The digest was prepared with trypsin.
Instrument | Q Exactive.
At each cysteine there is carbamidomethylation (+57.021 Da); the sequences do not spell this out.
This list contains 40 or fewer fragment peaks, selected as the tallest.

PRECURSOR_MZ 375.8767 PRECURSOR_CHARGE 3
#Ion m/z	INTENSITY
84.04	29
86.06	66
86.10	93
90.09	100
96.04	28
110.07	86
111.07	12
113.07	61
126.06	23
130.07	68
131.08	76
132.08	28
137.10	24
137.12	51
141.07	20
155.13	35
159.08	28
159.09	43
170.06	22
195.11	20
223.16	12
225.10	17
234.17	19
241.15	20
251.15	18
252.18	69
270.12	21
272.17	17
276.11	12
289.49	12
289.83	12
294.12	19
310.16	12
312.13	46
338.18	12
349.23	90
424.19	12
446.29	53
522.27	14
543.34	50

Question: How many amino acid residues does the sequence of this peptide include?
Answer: Residues: 11.

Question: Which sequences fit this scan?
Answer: GTSSHLPPPPK(+8) (prob. 99%)

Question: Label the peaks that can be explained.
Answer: imm. L/I = 86.10 | imm. H = 110.07 | a2+ = 131.08 | y1-H2O+ = 137.12 | b2-H2O+ = 141.07 | y1+ = 155.13 | b2+ = 159.08 | int. PP = 195.11 | int. HL-CO = 223.16 | int. SH = 225.10 | y2-H2O+ = 234.17 | int. HL = 251.15 | y2+ = 252.18 | y5++ = 272.17 | int. SSH-H2O = 294.12 | int. SSH = 312.13 | int. SHL = 338.18 | y3+ = 349.23 | y4+ = 446.29 | y5+ = 543.34

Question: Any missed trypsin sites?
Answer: Zero.

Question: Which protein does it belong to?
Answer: Protein PRRC2C (PRRC2C, Q9Y520), residues 401 to 411.

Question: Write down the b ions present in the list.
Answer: b2.

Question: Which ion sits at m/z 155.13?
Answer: m/z 155.13 is identified as y1+, representing the last residue (K), charge 1+.